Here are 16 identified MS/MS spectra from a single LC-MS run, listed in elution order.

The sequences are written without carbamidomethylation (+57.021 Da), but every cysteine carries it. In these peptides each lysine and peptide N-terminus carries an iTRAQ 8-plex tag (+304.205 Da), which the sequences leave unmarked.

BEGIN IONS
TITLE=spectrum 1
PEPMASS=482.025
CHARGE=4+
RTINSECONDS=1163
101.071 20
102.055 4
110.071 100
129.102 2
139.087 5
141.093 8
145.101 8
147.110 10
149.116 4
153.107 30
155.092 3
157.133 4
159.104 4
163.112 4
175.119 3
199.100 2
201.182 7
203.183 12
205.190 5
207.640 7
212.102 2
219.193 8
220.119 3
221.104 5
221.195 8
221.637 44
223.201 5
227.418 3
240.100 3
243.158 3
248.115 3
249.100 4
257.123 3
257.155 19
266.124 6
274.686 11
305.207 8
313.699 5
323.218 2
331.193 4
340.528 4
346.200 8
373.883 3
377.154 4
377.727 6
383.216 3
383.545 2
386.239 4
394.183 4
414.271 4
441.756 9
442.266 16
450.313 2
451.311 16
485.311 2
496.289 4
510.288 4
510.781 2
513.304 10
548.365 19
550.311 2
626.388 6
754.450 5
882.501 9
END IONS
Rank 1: HALQQHQETPK
How sure: very strong
Modified residues: only the fixed ones | Theoretical neutral mass: 1924.0740 Da | Precursor neutral mass: 1924.071 Da
Interpreted peaks:
m/z 451.311: y1
m/z 548.365: y2
m/z 274.686: y2(2+)
m/z 442.266: b1
m/z 221.637: b1(2+)
m/z 513.304: b2
m/z 257.155: b2(2+)
m/z 626.388: b3
m/z 313.699: b3(2+)
m/z 754.450: b4
m/z 377.727: b4(2+)
m/z 882.501: b5
m/z 441.756: b5(2+)
m/z 510.288: b6(2+)
m/z 340.528: b6(3+)
m/z 383.216: b7(3+)
m/z 414.271: a1
m/z 485.311: a2
m/z 257.123: internal QQ
m/z 266.124: internal QH
m/z 394.183: internal QQH
m/z 101.071: immonium Q
m/z 102.055: immonium E
m/z 110.071: immonium H

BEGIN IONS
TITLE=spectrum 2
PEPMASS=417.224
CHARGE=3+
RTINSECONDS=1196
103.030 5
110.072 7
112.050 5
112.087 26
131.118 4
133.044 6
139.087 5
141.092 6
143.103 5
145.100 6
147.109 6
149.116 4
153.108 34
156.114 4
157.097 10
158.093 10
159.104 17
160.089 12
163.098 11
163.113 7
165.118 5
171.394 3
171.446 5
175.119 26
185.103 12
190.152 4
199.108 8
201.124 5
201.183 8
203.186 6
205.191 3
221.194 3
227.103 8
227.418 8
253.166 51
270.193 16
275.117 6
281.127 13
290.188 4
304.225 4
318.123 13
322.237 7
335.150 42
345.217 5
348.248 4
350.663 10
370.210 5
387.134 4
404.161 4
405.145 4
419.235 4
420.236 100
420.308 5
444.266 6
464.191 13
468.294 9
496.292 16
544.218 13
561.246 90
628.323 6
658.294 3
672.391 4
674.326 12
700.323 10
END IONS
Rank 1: DIRPECR
How sure: strong
Modified residues: only the fixed ones | Theoretical neutral mass: 1248.6552 Da | Precursor neutral mass: 1248.650 Da
Interpreted peaks:
m/z 175.119: y1
m/z 335.150: y2
m/z 464.191: y3
m/z 561.246: y4
m/z 281.127: y4(2+)
m/z 420.236: b1
m/z 345.217: b3(2+)
m/z 158.093: y1-17
m/z 318.123: y2-17
m/z 544.218: y4-17
m/z 700.323: y5-17
m/z 350.663: y5-17(2+)
m/z 672.391: b3-17
m/z 199.108: internal PE-28
m/z 227.103: internal PE
m/z 270.193: internal IR
m/z 387.134: internal PEC
m/z 496.292: internal IRPE
m/z 112.087: immonium R-17
m/z 133.044: immonium C(cam)

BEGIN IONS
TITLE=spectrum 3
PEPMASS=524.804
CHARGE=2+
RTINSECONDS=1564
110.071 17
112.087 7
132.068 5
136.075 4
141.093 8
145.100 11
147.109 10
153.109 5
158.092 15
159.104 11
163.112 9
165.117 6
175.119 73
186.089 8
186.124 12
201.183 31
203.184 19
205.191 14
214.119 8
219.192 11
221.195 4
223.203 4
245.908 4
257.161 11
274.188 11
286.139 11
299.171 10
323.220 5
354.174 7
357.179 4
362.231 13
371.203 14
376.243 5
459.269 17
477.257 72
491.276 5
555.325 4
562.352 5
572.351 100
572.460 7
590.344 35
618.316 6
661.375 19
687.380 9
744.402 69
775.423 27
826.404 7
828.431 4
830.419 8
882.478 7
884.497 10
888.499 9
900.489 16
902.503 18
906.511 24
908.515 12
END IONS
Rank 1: GDLANVR
How sure: very strong
Modified residues: only the fixed ones | Theoretical neutral mass: 1047.5980 Da | Precursor neutral mass: 1047.593 Da
Interpreted peaks:
m/z 175.119: y1
m/z 274.188: y2
m/z 459.269: y4
m/z 572.351: y5
m/z 687.380: y6
m/z 362.231: b1
m/z 477.257: b2
m/z 590.344: b3
m/z 661.375: b4
m/z 775.423: b5
m/z 158.092: y1-17
m/z 257.161: y2-17
m/z 371.203: y3-17
m/z 555.325: y5-17
m/z 562.352: a3
m/z 186.089: internal AN
m/z 186.124: internal NV-28
m/z 214.119: internal NV
m/z 299.171: internal LAN
m/z 112.087: immonium R-17

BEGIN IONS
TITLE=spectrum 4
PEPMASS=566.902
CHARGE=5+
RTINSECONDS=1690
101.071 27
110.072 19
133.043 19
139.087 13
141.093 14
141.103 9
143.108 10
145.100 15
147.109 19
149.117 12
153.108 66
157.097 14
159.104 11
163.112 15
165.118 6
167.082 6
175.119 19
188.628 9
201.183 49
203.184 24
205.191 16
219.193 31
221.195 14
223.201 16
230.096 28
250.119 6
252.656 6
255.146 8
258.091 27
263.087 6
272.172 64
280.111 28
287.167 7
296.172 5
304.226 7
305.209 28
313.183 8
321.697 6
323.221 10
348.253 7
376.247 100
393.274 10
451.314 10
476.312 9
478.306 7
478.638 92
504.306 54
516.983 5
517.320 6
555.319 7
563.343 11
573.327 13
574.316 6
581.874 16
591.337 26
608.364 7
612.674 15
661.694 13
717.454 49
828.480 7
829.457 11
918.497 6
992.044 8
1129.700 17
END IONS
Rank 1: AQSPCFGDDDPAKKEPR
How sure: very strong
Modified residues: only the fixed ones | Theoretical neutral mass: 2829.4848 Da | Precursor neutral mass: 2829.474 Da
Interpreted peaks:
m/z 175.119: y1
m/z 272.172: y2
m/z 717.454: y7(2+)
m/z 478.638: y7(3+)
m/z 516.983: y8(3+)
m/z 555.319: y9(3+)
m/z 918.497: y11(2+)
m/z 612.674: y11(3+)
m/z 992.044: y12(2+)
m/z 661.694: y12(3+)
m/z 376.247: b1
m/z 504.306: b2
m/z 591.337: b3
m/z 255.146: y2-17
m/z 573.327: b3-18
m/z 574.316: b3-17
m/z 348.253: a1
m/z 476.312: a2
m/z 563.343: a3
m/z 230.096: internal PC-28
m/z 258.091: internal PC
m/z 101.071: immonium Q
m/z 133.043: immonium C(cam)
m/z 305.209: cleaved tag
m/z 517.320: y8(3+) 13C

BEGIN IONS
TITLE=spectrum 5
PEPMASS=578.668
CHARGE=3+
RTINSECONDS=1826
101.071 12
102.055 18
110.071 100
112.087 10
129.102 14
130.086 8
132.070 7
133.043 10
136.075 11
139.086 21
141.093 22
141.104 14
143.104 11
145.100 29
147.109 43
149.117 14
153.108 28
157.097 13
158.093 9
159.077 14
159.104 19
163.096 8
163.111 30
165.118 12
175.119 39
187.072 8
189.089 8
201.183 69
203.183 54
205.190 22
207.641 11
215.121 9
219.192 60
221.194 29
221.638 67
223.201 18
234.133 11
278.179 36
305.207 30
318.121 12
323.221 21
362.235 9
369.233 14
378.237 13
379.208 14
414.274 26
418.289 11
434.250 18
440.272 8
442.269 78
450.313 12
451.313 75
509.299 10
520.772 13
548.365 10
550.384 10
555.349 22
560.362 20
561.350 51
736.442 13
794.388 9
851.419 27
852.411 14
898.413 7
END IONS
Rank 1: HLLSAGDGEVK
How sure: strong
Modified residues: only the fixed ones | Theoretical neutral mass: 1732.9933 Da | Precursor neutral mass: 1732.982 Da
Interpreted peaks:
m/z 451.313: y1
m/z 550.384: y2
m/z 736.442: y4
m/z 442.269: b1
m/z 221.638: b1(2+)
m/z 555.349: b2
m/z 278.179: b2(2+)
m/z 378.237: b4(2+)
m/z 369.233: b4-18(2+)
m/z 414.274: a1
m/z 102.055: immonium E
m/z 110.071: immonium H
m/z 305.207: cleaved tag

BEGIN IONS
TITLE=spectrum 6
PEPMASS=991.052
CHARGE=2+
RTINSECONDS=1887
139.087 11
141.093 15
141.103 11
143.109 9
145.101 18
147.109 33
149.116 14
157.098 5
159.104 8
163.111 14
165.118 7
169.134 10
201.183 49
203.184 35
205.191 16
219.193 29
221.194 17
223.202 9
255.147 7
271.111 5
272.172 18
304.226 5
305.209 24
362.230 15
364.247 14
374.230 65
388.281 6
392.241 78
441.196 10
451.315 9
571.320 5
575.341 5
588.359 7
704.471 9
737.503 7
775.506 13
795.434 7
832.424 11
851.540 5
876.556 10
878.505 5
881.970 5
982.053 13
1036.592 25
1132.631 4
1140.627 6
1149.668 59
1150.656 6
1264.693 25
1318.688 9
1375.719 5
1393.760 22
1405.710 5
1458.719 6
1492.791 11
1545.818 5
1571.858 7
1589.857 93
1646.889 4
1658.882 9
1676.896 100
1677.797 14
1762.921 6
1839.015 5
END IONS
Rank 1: SPVEDICTAKPR
How sure: very strong
Modified residues: only the fixed ones | Theoretical neutral mass: 1980.0924 Da | Precursor neutral mass: 1980.089 Da
Interpreted peaks:
m/z 272.172: y2
m/z 704.471: y3
m/z 775.506: y4
m/z 876.556: y5
m/z 1036.592: y6
m/z 1149.668: y7
m/z 575.341: y7(2+)
m/z 1264.693: y8
m/z 1393.760: y9
m/z 1492.791: y10
m/z 1589.857: y11
m/z 795.434: y11(2+)
m/z 392.241: b1
m/z 588.359: b3
m/z 832.424: b5
m/z 255.147: y2-17
m/z 1132.631: y7-17
m/z 1375.719: y9-18
m/z 1571.858: y11-18
m/z 364.247: a1
m/z 982.053: precursor-18(2+)
m/z 441.196: internal PVED
m/z 305.209: cleaved tag

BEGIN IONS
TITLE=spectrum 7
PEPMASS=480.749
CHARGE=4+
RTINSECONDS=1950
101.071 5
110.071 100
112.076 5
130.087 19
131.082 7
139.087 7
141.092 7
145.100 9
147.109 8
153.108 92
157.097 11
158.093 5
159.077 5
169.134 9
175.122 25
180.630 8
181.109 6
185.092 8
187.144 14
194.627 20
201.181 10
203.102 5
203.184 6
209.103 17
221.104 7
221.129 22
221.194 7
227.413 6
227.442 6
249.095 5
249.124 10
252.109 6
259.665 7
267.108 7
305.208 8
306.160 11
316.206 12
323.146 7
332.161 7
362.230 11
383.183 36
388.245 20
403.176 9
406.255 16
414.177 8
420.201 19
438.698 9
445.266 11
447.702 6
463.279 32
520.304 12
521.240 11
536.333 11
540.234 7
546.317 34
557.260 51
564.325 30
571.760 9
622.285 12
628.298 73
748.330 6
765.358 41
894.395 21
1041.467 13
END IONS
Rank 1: TGTITTFEHAHNMR
How sure: very strong
Modified residues: only the fixed ones | Theoretical neutral mass: 1918.9626 Da | Precursor neutral mass: 1918.967 Da
Interpreted peaks:
m/z 175.122: y1
m/z 306.160: y2
m/z 420.201: y3
m/z 557.260: y4
m/z 628.298: y5
m/z 765.358: y6
m/z 383.183: y6(2+)
m/z 894.395: y7
m/z 447.702: y7(2+)
m/z 1041.467: y8
m/z 521.240: y8(2+)
m/z 571.760: y9(2+)
m/z 622.285: y10(2+)
m/z 406.255: b1
m/z 463.279: b2
m/z 564.325: b3
m/z 158.093: y1-17
m/z 403.176: y3-17
m/z 540.234: y4-17
m/z 748.330: y6-17
m/z 438.698: y7-18(2+)
m/z 445.266: b2-18
m/z 546.317: b3-18
m/z 536.333: a3
m/z 131.082: internal GT-28
m/z 159.077: internal GT
m/z 181.109: internal HA-28
m/z 185.092: internal TT-18
m/z 203.102: internal TT
m/z 209.103: internal HA
m/z 221.129: internal TF-28
m/z 249.124: internal TF
m/z 252.109: internal HN
m/z 267.108: internal EH
m/z 323.146: internal AHN
m/z 414.177: internal FEH
m/z 110.071: immonium H

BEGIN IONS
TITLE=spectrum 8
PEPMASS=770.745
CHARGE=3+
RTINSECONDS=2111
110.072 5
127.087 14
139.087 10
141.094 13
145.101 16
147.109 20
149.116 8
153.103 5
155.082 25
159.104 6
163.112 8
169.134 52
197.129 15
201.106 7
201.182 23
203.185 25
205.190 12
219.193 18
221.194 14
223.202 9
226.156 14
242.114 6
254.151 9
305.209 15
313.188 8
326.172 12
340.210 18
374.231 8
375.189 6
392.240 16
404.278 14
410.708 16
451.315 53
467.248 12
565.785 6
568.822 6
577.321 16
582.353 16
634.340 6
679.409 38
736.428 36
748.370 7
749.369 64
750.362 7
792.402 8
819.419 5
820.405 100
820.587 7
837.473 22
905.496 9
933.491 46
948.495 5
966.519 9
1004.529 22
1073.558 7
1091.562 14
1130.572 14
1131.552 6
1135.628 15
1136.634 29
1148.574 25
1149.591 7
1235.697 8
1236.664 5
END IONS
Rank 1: SGQGDALASGPVETGPMK
How sure: very strong
Modified residues: only the fixed ones | Theoretical neutral mass: 2309.2147 Da | Precursor neutral mass: 2309.213 Da
Interpreted peaks:
m/z 451.315: y1
m/z 582.353: y2
m/z 679.409: y3
m/z 340.210: y3(2+)
m/z 736.428: y4
m/z 837.473: y5
m/z 966.519: y6
m/z 392.240: b1
m/z 577.321: b3
m/z 634.340: b4
m/z 749.369: b5
m/z 820.405: b6
m/z 933.491: b7
m/z 1004.529: b8
m/z 1091.562: b9
m/z 1148.574: b10
m/z 948.495: y6-18
m/z 1073.558: b9-18
m/z 1130.572: b10-18
m/z 1131.552: b10-17
m/z 905.496: a7
m/z 127.087: internal GP-28
m/z 155.082: internal GP
m/z 169.134: internal PV-28
m/z 197.129: internal PV
m/z 242.114: internal SGP
m/z 254.151: internal GPV
m/z 305.209: cleaved tag

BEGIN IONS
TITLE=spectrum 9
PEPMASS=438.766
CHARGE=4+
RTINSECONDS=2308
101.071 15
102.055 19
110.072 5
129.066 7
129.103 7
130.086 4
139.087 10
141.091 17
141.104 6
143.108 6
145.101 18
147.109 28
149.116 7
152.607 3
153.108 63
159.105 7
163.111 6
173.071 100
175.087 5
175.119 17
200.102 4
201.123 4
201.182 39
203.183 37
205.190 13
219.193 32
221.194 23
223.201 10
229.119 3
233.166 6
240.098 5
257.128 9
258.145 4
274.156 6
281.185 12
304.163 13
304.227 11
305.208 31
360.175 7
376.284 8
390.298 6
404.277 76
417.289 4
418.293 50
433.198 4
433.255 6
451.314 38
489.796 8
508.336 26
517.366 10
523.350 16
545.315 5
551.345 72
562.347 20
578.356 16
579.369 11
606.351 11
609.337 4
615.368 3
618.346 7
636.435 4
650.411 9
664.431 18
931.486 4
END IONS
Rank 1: LVEQLKEER
How sure: strong
Modified residues: only the fixed ones | Theoretical neutral mass: 1751.0403 Da | Precursor neutral mass: 1751.035 Da
Interpreted peaks:
m/z 175.119: y1
m/z 304.163: y2
m/z 433.198: y3
m/z 433.255: y4(2+)
m/z 489.796: y5(2+)
m/z 618.346: y7(2+)
m/z 418.293: b1
m/z 517.366: b2
m/z 545.315: y6-17(2+)
m/z 609.337: y7-18(2+)
m/z 390.298: a1
m/z 101.071: immonium Q
m/z 102.055: immonium E

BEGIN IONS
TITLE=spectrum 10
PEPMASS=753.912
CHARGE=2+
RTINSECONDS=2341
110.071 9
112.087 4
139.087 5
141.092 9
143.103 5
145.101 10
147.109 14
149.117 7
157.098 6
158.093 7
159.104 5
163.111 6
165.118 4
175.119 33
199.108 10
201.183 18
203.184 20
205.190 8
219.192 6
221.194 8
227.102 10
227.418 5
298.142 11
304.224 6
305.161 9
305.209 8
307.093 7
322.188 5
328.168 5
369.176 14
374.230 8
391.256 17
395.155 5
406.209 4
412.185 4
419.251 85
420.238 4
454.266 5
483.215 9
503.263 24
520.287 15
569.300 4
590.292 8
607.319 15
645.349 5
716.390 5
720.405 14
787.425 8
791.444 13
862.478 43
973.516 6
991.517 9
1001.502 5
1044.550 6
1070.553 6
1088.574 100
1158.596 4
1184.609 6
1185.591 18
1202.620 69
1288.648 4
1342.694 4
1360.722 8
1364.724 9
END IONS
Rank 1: NPEAALSPTFR
How sure: very strong
Modified residues: only the fixed ones | Theoretical neutral mass: 1505.8145 Da | Precursor neutral mass: 1505.809 Da
Interpreted peaks:
m/z 175.119: y1
m/z 322.188: y2
m/z 520.287: y4
m/z 607.319: y5
m/z 720.405: y6
m/z 791.444: y7
m/z 862.478: y8
m/z 991.517: y9
m/z 1088.574: y10
m/z 419.251: b1
m/z 645.349: b3
m/z 716.390: b4
m/z 787.425: b5
m/z 158.093: y1-17
m/z 305.161: y2-17
m/z 406.209: y3-17
m/z 503.263: y4-17
m/z 590.292: y5-17
m/z 973.516: y9-18
m/z 1070.553: y10-18
m/z 391.256: a1
m/z 199.108: internal PT
m/z 227.102: internal PE
m/z 298.142: internal PEA
m/z 369.176: internal PEAA
m/z 112.087: immonium R-17

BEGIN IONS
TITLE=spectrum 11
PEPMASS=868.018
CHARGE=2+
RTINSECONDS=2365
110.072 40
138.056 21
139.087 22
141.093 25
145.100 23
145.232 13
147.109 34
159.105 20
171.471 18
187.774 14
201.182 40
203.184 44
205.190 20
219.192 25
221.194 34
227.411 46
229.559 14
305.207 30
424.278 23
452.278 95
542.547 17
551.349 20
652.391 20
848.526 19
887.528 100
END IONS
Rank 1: FVTPVPGPQGK
How sure: strong
Modified residues: only the fixed ones | Theoretical neutral mass: 1734.0290 Da | Precursor neutral mass: 1734.021 Da
Interpreted peaks:
m/z 887.528: y6
m/z 452.278: b1
m/z 551.349: b2
m/z 652.391: b3
m/z 848.526: b5
m/z 424.278: a1

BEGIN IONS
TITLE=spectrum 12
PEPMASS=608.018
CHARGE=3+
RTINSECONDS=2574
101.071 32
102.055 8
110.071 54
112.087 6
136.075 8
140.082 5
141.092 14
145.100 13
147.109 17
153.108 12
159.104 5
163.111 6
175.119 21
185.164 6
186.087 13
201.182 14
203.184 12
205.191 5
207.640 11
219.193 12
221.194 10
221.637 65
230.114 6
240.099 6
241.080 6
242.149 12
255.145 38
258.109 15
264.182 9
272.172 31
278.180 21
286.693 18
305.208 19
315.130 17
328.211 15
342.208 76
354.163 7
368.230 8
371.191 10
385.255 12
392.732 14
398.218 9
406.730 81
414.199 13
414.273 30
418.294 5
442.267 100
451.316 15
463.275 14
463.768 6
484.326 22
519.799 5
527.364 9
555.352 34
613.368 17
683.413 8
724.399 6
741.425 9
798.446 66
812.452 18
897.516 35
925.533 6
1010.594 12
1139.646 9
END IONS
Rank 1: HLQELVGQEVLPR
How sure: very strong
Modified residues: only the fixed ones | Theoretical neutral mass: 1821.0415 Da | Precursor neutral mass: 1821.032 Da
Interpreted peaks:
m/z 175.119: y1
m/z 272.172: y2
m/z 385.255: y3
m/z 484.326: y4
m/z 613.368: y5
m/z 741.425: y6
m/z 798.446: y7
m/z 897.516: y8
m/z 1010.594: y9
m/z 1139.646: y10
m/z 442.267: b1
m/z 221.637: b1(2+)
m/z 555.352: b2
m/z 278.180: b2(2+)
m/z 683.413: b3
m/z 342.208: b3(2+)
m/z 812.452: b4
m/z 406.730: b4(2+)
m/z 925.533: b5
m/z 463.275: b5(2+)
m/z 255.145: y2-17
m/z 368.230: y3-17
m/z 724.399: y6-17
m/z 398.218: b4-17(2+)
m/z 414.273: a1
m/z 527.364: a2
m/z 186.087: internal GQ
m/z 230.114: internal QE-28
m/z 240.099: internal QE-18
m/z 242.149: internal LQ
m/z 258.109: internal QE
m/z 315.130: internal GQE
m/z 371.191: internal LQE
m/z 414.199: internal VGQE
m/z 101.071: immonium Q
m/z 102.055: immonium E
m/z 110.071: immonium H
m/z 112.087: immonium R-17

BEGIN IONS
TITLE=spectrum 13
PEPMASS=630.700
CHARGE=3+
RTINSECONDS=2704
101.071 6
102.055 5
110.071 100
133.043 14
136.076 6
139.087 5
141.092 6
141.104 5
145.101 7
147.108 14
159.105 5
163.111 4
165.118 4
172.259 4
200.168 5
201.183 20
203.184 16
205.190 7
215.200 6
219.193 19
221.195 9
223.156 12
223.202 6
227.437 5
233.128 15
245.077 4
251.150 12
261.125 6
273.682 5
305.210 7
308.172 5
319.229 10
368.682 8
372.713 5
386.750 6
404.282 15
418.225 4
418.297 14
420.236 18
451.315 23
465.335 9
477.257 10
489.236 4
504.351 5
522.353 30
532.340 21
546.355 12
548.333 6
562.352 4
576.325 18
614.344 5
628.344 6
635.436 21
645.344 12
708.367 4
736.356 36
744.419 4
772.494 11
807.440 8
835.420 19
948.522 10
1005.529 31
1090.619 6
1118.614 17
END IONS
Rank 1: DGVCVLGLHLAK
How sure: strong
Modified residues: only the fixed ones | Theoretical neutral mass: 1889.1018 Da | Precursor neutral mass: 1889.078 Da
Interpreted peaks:
m/z 451.315: y1
m/z 522.353: y2
m/z 635.436: y3
m/z 772.494: y4
m/z 386.750: y4(2+)
m/z 420.236: b1
m/z 477.257: b2
m/z 576.325: b3
m/z 736.356: b4
m/z 835.420: b5
m/z 1005.529: b7
m/z 1118.614: b8
m/z 628.344: b9(2+)
m/z 548.333: a3
m/z 1090.619: a8
m/z 223.156: internal LH-28
m/z 251.150: internal LH
m/z 308.172: internal GLH
m/z 110.071: immonium H
m/z 133.043: immonium C(cam)
m/z 305.210: cleaved tag

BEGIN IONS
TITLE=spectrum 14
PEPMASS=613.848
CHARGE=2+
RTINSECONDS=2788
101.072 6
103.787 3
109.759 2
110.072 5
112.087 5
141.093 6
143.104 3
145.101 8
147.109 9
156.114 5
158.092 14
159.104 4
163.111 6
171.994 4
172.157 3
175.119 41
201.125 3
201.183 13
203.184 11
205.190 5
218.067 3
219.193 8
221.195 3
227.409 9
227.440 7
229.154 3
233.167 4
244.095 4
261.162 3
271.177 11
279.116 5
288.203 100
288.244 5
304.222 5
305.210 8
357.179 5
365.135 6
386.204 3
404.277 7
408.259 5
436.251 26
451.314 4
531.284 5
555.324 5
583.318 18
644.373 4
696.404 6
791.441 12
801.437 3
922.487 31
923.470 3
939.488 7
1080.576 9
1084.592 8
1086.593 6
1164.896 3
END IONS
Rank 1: MFLQDLR
How sure: very strong
Modified residues: only the fixed ones | Theoretical neutral mass: 1225.6796 Da | Precursor neutral mass: 1225.681 Da
Interpreted peaks:
m/z 175.119: y1
m/z 288.203: y2
m/z 531.284: y4
m/z 644.373: y5
m/z 791.441: y6
m/z 436.251: b1
m/z 583.318: b2
m/z 696.404: b3
m/z 939.488: b5
m/z 158.092: y1-17
m/z 271.177: y2-17
m/z 386.204: y3-17
m/z 408.259: a1
m/z 555.324: a2
m/z 101.072: immonium Q
m/z 112.087: immonium R-17
m/z 305.210: cleaved tag

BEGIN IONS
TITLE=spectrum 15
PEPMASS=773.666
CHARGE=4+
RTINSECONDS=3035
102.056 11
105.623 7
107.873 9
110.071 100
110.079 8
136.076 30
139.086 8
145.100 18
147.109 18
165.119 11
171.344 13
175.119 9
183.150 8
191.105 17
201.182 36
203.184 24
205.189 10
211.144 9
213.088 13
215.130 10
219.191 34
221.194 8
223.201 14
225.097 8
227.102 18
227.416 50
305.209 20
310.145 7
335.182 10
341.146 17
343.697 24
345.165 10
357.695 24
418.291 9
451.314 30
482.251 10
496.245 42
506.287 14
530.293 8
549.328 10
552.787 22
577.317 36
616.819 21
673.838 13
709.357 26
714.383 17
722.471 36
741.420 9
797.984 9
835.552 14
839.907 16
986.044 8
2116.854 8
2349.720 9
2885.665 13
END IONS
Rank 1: SNAHYNLQNAFNLAEQHLGLTK
How sure: very strong
Modified residues: only the fixed ones | Theoretical neutral mass: 3090.6460 Da | Precursor neutral mass: 3090.635 Da
Interpreted peaks:
m/z 451.314: y1
m/z 722.471: y4
m/z 835.552: y5
m/z 506.287: b2
m/z 577.317: b3
m/z 714.383: b4
m/z 357.695: b4(2+)
m/z 496.245: b6(2+)
m/z 552.787: b7(2+)
m/z 616.819: b8(2+)
m/z 673.838: b9(2+)
m/z 709.357: b10(2+)
m/z 839.907: b12(2+)
m/z 986.044: y15-17(2+)
m/z 549.328: a3
m/z 102.056: immonium E
m/z 110.071: immonium H
m/z 136.076: immonium Y

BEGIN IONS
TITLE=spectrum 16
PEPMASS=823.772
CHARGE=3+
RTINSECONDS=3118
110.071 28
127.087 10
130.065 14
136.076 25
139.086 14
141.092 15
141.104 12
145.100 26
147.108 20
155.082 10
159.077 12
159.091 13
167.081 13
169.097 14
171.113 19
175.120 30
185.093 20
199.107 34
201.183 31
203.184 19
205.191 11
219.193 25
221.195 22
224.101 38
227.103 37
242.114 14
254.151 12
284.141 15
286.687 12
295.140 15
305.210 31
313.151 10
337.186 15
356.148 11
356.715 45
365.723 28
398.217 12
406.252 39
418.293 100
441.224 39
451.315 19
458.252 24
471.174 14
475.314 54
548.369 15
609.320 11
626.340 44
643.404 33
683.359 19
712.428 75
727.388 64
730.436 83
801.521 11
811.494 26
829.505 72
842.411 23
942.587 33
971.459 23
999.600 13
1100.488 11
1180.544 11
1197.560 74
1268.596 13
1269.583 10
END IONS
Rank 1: LGPASVLGTTAPEEDTPAPWR
How sure: very strong
Modified residues: only the fixed ones | Theoretical neutral mass: 2468.2854 Da | Precursor neutral mass: 2468.294 Da
Interpreted peaks:
m/z 175.120: y1
m/z 458.252: y3
m/z 626.340: y5
m/z 727.388: y6
m/z 842.411: y7
m/z 971.459: y8
m/z 1100.488: y9
m/z 1197.560: y10
m/z 1268.596: y11
m/z 418.293: b1
m/z 475.314: b2
m/z 643.404: b4
m/z 730.436: b5
m/z 829.505: b6
m/z 942.587: b7
m/z 999.600: b8
m/z 441.224: y3-17
m/z 609.320: y5-17
m/z 1180.544: y10-17
m/z 712.428: b5-18
m/z 811.494: b6-18
m/z 127.087: internal GP-28
m/z 155.082: internal GP
m/z 159.077: internal AS
m/z 169.097: internal PA
m/z 171.113: internal LG
m/z 199.107: internal TP
m/z 227.103: internal PE
m/z 313.151: internal GPAS
m/z 159.091: immonium W
m/z 305.210: cleaved tag

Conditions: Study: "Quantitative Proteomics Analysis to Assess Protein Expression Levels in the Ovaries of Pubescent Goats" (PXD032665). The biological source of the sample is Capra hircus. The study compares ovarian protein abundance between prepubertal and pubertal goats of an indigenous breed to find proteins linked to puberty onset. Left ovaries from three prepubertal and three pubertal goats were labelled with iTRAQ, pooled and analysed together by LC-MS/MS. Experimental condition: strain: Anhui white goat; material: ovary; itraq mix: prepubertal and pubertal ovaries. Enzymatic digestion was performed using trypsin. MS/MS acquired on Q Exactive HF.